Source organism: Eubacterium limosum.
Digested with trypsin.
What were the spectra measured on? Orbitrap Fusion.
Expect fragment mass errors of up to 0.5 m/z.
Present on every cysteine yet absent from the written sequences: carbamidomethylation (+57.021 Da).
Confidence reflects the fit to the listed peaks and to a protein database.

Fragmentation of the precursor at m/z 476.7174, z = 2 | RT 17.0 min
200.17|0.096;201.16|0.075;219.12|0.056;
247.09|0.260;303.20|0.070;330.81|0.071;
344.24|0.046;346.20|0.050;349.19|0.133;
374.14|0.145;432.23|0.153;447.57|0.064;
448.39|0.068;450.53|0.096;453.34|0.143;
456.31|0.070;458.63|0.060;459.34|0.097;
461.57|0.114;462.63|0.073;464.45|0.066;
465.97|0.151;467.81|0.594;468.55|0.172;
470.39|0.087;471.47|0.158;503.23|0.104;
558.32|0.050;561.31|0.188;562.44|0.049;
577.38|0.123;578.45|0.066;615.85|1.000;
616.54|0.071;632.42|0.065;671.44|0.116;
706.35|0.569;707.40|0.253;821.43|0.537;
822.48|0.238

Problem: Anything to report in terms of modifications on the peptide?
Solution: Negative.

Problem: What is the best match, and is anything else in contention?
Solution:
  MDEEVTTK - near certain

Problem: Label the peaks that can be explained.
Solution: 219.12 = a2, 247.09 = b2, 349.19 = y3, 448.39 = y4, 467.81 = parent-H2O 2+, 577.38 = y5, 706.35 = y6, 707.40 = y6 isotope, 821.43 = y7, 822.48 = y7 isotope